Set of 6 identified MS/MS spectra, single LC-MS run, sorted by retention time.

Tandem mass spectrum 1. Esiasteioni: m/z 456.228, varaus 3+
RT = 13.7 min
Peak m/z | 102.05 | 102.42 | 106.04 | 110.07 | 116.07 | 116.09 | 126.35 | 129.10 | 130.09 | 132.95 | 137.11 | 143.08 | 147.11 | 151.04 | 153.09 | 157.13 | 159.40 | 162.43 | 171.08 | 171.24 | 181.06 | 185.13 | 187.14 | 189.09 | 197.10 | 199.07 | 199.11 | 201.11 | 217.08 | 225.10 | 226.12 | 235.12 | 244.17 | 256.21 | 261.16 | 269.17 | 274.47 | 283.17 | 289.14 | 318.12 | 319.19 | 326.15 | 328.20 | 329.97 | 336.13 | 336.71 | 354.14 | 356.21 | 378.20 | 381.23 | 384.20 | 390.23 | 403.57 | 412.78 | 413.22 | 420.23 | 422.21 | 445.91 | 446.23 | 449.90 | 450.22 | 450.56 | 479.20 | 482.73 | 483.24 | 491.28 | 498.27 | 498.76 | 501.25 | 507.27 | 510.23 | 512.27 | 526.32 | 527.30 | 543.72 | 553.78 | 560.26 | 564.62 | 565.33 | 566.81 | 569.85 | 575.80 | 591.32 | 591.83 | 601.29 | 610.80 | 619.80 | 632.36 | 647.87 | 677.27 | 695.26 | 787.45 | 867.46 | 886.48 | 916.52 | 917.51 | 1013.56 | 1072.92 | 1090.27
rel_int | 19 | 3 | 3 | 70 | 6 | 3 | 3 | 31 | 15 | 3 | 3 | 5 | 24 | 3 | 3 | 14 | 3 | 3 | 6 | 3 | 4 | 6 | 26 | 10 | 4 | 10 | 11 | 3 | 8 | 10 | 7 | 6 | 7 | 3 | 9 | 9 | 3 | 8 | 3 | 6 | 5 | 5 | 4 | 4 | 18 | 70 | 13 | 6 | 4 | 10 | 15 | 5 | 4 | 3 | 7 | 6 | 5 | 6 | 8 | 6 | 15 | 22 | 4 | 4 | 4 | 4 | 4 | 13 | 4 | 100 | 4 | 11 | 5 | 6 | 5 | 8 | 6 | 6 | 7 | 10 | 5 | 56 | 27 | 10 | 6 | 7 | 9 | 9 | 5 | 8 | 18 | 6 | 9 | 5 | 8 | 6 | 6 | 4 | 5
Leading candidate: [Acetyl]-SSHPEDLRAANK (confidence 99%)
Observed mass: 1365.662 Da
Peak labels: 147.11 y1+; 261.16 y2+; 336.71 y6++; 787.45 y7+; 507.27 y9++; 575.80 y10++; 384.20 y10+++; 413.22 y11+++; 217.08 b2+; 354.14 b3+; 695.26 b6+; 482.73 b8++; 129.10 y1-H2O+; 130.09 y1-NH3+; 328.20 y6-NH3++; 498.27 y9-H2O++; 498.76 y9-NH3++; 199.07 b2-H2O+; 336.13 b3-H2O+; 102.05 a1+; 189.09 a2+; 326.15 a3+; 450.22 prec-H2O+++; 450.56 prec-NH3+++; 143.08 int(AA); 197.10 int(SH-CO); 225.10 int(SH); 235.12 int(HP); 110.07 immonium H

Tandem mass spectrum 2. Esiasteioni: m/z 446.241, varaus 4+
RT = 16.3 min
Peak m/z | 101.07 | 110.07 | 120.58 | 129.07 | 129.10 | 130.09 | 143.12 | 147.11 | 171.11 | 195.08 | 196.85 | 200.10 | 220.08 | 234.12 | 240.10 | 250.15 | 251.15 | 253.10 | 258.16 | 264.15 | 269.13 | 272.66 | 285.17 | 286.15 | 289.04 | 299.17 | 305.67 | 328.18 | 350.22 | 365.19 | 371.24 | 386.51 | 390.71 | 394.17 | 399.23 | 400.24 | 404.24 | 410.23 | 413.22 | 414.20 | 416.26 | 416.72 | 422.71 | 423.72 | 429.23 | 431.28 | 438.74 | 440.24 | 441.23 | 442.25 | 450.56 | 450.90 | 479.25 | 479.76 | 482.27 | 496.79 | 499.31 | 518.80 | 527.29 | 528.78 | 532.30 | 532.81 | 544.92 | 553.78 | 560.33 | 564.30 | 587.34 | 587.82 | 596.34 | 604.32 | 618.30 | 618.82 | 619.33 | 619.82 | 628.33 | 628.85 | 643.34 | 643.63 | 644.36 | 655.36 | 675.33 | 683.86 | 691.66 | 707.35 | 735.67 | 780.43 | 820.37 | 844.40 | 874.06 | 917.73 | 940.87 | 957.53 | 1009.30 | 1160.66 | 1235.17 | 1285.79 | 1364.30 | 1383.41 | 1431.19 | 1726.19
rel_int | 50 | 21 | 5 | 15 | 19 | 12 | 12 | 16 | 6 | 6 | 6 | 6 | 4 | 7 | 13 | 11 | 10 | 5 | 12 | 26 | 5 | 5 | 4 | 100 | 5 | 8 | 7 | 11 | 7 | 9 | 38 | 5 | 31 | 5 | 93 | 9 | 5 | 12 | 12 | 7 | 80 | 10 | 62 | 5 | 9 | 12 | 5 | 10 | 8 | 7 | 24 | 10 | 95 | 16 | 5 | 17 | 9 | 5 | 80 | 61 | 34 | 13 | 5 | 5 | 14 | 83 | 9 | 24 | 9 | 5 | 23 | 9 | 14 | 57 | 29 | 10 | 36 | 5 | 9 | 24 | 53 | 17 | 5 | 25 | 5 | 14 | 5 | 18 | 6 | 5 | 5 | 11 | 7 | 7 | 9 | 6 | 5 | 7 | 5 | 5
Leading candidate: RELQQAVLHM[Oxidation]EQRK (confidence 99%)
Observed mass: 1780.935 Da
Peak labels: 147.11 y1+; 431.28 y3+; 707.35 y5+; 844.40 y6+; 422.71 y6++; 479.25 y7++; 528.78 y8++; 564.30 y9++; 628.33 y10++; 286.15 b2+; 399.23 b3+; 527.29 b4+; 264.15 b4++; 655.36 b5+; 328.18 b5++; 129.10 y1-H2O+; 130.09 y1-NH3+; 390.71 y6-CH4SO++; 414.20 y6-NH3++; 532.30 y9-CH4SO++; 619.33 y10-H2O++; 619.82 y10-NH3++; 269.13 b2-NH3+; 258.16 a2+; 371.24 a3+; 143.12 int(AV-CO); 171.11 int(AV); 251.15 int(LH); 285.17 int(QR); 299.17 int(QAV); 350.22 int(VLH); 101.07 immonium Q; 110.07 immonium H

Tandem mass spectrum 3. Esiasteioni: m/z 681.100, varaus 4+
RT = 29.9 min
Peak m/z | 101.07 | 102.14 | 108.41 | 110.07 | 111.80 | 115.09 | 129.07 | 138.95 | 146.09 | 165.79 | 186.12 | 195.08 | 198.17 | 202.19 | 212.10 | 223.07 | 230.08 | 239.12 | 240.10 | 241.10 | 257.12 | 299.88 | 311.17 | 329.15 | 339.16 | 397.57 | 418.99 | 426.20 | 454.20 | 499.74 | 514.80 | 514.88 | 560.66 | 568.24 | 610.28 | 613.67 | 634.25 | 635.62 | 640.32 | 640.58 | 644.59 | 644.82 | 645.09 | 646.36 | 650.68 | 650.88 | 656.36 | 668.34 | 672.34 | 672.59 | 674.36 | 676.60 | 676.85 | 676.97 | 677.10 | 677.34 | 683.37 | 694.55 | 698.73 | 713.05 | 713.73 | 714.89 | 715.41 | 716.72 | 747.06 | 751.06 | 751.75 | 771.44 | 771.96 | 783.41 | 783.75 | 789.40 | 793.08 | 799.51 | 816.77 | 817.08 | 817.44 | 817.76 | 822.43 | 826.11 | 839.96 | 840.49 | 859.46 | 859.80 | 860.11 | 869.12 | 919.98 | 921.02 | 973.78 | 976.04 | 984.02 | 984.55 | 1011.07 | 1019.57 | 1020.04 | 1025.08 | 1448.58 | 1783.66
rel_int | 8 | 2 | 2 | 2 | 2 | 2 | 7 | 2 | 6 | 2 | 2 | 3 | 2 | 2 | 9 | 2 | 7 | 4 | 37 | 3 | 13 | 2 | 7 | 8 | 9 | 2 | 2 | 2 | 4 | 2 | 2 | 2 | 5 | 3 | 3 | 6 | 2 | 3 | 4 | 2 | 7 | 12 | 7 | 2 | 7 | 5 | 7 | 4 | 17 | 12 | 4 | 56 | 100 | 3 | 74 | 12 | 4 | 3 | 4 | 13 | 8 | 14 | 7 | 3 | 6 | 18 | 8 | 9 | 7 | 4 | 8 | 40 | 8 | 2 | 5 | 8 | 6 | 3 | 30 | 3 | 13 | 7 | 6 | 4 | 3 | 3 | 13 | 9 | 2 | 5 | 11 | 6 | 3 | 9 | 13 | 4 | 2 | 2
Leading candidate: QQVDNVAQC[Carbamidomethyl]HIQLAQSLREEARK (confidence 90%)
Observed mass: 2720.371 Da
Peak labels: 714.89 y12++; 771.44 y13++; 839.96 y14++; 919.98 y15++; 613.67 y15+++; 984.02 y16++; 656.36 y16+++; 713.05 y18+++; 751.06 y19+++; 789.40 y20+++; 822.43 y21+++; 257.12 b2+; 239.12 b2-H2O+; 240.10 b2-NH3+; 339.16 b3-NH3+; 454.20 b4-NH3+; 568.24 b5-NH3+; 101.07 a1+; 676.60 prec-H2O++++; 676.85 prec-NH3++++; 230.08 int(DN); 329.15 int(VDN); 110.07 immonium H; 677.10 prec-NH3++++ 13C

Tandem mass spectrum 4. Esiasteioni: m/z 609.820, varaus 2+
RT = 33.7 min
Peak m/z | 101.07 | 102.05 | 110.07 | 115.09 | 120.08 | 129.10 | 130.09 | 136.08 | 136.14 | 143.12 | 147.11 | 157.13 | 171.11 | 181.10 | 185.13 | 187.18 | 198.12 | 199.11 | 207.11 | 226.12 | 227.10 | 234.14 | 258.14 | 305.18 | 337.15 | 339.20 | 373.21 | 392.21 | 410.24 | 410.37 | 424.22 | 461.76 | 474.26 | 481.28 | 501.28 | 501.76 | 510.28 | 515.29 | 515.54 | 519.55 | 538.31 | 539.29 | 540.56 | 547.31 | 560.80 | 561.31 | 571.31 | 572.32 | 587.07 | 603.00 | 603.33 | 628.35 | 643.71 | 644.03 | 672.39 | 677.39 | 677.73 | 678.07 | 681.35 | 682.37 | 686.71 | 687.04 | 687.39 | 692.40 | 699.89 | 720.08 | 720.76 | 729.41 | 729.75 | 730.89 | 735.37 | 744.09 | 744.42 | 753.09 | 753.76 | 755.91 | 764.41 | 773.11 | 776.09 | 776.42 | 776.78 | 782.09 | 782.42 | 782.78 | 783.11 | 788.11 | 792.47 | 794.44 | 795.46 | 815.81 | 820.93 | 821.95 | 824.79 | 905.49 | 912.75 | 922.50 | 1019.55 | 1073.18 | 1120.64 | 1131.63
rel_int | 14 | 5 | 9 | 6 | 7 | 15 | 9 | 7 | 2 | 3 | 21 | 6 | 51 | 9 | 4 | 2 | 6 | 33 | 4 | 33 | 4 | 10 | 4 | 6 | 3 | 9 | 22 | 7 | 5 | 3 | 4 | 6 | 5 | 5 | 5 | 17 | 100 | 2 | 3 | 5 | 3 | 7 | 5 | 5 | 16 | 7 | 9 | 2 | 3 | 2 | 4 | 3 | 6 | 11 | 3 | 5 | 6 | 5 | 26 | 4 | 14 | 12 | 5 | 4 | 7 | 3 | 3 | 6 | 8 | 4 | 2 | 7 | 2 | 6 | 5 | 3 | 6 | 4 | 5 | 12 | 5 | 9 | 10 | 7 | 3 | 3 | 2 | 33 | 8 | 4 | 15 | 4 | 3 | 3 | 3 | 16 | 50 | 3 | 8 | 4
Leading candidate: PTPQLAAFSASK picked at isotope +1 (confidence 90%)
Observed mass: 1217.625 Da (M+1 peak)
Peak labels: 147.11 y1+; 234.14 y2+; 305.18 y3+; 392.21 y4+; 539.29 y5+; 681.35 y7+; 794.44 y8+; 922.50 y9+; 461.76 y9++; 1019.55 y10+; 510.28 y10++; 560.80 y11++; 199.11 b2+; 424.22 b4+; 129.10 y1-H2O+; 130.09 y1-NH3+; 776.42 y8-H2O+; 501.28 y10-H2O++; 501.76 y10-NH3++; 181.10 b2-H2O+; 171.11 a2+; 157.13 int(LA-CO); 185.13 int(LA); 198.12 int(PQ-CO); 226.12 int(PQ); 339.20 int(PQL); 628.35 int(PQLAAF); 101.07 immonium Q; 120.08 immonium F

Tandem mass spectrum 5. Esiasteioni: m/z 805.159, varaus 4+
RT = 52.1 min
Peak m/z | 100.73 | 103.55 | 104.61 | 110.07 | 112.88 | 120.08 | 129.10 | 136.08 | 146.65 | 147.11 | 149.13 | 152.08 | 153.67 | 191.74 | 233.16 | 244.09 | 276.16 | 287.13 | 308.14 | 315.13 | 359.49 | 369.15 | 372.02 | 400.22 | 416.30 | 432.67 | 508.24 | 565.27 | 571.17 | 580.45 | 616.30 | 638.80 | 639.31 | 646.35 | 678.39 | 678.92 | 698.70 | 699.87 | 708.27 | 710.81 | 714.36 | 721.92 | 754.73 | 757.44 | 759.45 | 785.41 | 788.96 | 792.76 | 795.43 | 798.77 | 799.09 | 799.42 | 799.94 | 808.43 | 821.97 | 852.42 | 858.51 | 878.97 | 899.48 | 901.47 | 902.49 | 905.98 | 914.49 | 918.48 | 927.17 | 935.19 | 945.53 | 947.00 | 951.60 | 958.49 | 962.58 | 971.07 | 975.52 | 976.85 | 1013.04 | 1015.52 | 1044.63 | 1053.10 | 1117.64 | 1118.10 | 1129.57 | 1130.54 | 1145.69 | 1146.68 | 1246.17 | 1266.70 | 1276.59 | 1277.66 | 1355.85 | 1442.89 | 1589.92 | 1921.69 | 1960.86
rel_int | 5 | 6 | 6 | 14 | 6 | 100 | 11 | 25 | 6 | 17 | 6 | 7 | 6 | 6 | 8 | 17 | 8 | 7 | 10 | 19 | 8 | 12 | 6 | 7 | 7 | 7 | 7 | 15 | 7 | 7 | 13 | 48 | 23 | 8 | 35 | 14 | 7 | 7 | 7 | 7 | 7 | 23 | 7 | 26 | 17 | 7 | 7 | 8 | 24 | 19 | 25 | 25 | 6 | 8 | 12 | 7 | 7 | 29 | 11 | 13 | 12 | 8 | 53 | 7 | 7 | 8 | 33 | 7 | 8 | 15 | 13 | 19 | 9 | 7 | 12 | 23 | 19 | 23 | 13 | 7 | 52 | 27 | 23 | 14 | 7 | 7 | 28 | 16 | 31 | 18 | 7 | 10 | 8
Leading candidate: LHLQSTDYGNFLANEASPLTVSVIDDRLK picked at isotope +1 (confidence 90%)
Observed mass: 3216.607 Da (M+1 peak)
Peak labels: 147.11 y1+; 416.30 y3+; 646.35 y5+; 759.45 y6+; 858.51 y7+; 945.53 y8+; 678.39 y12++; 721.92 y13++; 757.44 y14++; 878.97 y16++; 914.49 y17++; 508.24 b9++; 565.27 b10++; 1276.59 b11+; 638.80 b11++; 852.42 b15++; 129.10 y1-H2O+; 905.98 y17-NH3++; 1277.66 b24-NH3++; 315.13 int(ANE); 110.07 immonium H; 120.08 immonium F; 136.08 immonium Y

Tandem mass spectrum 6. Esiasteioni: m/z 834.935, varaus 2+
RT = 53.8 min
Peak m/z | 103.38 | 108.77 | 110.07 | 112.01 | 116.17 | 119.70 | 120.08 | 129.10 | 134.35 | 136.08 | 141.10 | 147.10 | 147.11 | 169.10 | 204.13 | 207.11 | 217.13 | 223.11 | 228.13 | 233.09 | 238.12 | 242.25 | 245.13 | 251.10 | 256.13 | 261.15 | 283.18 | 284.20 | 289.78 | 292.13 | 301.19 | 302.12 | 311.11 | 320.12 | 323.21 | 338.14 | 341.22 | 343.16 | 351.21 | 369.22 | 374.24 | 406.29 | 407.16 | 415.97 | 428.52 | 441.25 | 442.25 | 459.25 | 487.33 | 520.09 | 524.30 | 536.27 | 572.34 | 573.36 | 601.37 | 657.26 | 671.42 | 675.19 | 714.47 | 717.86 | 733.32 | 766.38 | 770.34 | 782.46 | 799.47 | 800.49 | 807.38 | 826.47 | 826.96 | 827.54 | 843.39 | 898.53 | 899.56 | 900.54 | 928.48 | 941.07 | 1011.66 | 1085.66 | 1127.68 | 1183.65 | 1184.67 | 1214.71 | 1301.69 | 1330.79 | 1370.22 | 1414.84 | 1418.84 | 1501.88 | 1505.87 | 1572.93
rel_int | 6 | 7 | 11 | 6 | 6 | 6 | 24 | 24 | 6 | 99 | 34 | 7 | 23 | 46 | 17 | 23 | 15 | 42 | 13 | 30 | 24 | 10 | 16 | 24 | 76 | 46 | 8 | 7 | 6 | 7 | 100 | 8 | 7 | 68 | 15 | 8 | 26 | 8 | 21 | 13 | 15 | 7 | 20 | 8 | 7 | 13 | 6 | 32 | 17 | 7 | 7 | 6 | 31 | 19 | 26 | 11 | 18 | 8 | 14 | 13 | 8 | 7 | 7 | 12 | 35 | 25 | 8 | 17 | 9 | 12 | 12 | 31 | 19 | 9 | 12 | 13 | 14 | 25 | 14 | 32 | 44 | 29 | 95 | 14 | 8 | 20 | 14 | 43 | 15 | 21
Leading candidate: YSSFGDLVQVLGTPGK picked at isotope +1 (confidence 90%)
Observed mass: 1667.855 Da (M+1 peak)
Peak labels: 147.11 y1+; 204.13 y2+; 301.19 y3+; 459.25 y5+; 572.34 y6+; 671.42 y7+; 799.47 y8+; 898.53 y9+; 1183.65 y12+; 251.10 b2+; 338.14 b3+; 770.34 b7+; 129.10 y1-H2O+; 283.18 y3-H2O+; 441.25 y5-H2O+; 233.09 b2-H2O+; 320.12 b3-H2O+; 223.11 a2+; 238.12 int(GTP-H2O); 256.13 int(GTP); 341.22 int(LVQ); 369.22 int(LGTP); 120.08 immonium F; 136.08 immonium Y

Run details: Source species: Homo sapiens. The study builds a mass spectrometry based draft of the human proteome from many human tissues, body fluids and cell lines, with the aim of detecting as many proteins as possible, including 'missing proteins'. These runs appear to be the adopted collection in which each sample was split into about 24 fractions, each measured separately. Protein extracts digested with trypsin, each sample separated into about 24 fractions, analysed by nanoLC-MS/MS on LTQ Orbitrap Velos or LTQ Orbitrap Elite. Digestion protease: trypsin. Fragmentation was carried out by HCD.